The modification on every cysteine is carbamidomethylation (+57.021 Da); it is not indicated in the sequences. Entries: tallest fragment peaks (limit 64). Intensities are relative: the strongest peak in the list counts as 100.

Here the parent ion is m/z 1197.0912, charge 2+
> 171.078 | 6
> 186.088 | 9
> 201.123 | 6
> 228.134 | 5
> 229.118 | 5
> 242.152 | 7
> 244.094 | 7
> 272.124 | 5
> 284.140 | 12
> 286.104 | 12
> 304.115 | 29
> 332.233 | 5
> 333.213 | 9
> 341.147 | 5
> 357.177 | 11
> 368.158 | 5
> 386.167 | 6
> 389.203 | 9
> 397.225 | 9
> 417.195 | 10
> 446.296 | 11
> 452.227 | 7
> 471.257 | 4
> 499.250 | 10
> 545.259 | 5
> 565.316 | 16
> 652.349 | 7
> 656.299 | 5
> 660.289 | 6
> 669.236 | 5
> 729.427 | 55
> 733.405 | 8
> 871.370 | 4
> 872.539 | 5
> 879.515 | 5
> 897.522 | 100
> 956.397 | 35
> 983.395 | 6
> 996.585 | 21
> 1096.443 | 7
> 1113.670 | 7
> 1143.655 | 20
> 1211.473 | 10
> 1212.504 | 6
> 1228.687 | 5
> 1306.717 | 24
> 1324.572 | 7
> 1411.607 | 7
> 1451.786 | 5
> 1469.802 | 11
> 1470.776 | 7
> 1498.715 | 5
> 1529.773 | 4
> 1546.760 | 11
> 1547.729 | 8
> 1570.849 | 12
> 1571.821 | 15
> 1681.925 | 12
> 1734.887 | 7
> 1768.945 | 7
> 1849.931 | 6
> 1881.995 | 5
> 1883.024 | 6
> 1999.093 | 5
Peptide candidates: {"STDLQDYTYYFVPAPWLSVK": "very high"}
Modifications: none; Monoisotopic mass: 2392.1627 Da; Intensity explained: 62%; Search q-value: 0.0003; Neutral mass: 2392.168 Da; Termini: one end was not made by the enzyme
Labelled peaks: y3 +SVK at 333.213 | y4 +L at 446.296 | y6 +PW at 729.427 | y8 +PA at 897.522 | y9 +V at 996.585 | y10 +F at 1143.655 | y11 +Y at 1306.717 | y12 +Y at 1469.802 | y13 +T at 1570.849 | b3 +STD at 304.115 | b4 +L at 417.195 | b5 +Q at 545.259 | b6 +D at 660.289 | y8-H2O at 879.515 | y12-H2O at 1451.786 | b2-H2O at 171.078 | b3-H2O at 286.104 | a4 at 389.203 | int(LS) at 201.123 | int(DL) at 229.118 | int(LQ) at 242.152 | int(QD) at 244.094 | int(PW) at 284.140 | int(DLQ) at 357.177 | int(PWL) at 397.225 | int(PAPW) at 452.227 | int(PAPWL) at 565.316 | int(PAPWLS) at 652.349

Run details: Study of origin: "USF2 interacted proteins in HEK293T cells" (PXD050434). Sample organism: Homo sapiens. Sample details: strain: HEK293T; material: cells; genotype: overexpression of GFP-USF2; treatment: GFP-Trap pull-down (bait GFP-USF2); extract: GFP-Trap eluate. Proteolysis: trypsin. Instrument: Orbitrap Exploris 240 (fragmentation by HCD).